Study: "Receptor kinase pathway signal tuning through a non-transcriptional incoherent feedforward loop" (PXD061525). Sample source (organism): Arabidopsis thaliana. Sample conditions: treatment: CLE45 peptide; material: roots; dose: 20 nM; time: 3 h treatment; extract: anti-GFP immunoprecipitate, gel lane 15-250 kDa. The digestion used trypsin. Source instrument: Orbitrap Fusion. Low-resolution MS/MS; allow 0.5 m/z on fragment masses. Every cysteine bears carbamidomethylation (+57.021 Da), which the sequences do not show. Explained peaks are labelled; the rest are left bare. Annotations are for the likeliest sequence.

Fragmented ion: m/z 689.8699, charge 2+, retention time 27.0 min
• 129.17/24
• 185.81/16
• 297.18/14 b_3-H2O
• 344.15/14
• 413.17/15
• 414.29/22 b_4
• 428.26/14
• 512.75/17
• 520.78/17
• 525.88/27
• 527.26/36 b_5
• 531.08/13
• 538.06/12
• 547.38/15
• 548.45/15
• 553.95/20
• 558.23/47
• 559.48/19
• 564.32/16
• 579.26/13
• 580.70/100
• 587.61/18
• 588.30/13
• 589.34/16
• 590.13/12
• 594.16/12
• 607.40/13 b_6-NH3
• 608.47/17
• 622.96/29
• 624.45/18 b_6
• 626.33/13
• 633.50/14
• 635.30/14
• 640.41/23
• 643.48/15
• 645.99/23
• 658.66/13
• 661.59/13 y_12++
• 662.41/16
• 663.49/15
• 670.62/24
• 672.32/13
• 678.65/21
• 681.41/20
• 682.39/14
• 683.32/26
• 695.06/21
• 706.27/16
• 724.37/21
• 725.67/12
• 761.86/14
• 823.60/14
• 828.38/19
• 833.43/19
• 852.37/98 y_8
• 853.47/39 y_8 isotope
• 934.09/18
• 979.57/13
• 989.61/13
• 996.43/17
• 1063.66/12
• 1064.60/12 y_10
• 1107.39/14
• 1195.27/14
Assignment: GKEVIPAEEHAAK
Confidence: 0.65
Other contenders: none of these - 0.35
Neutral mass: 1377.725 Da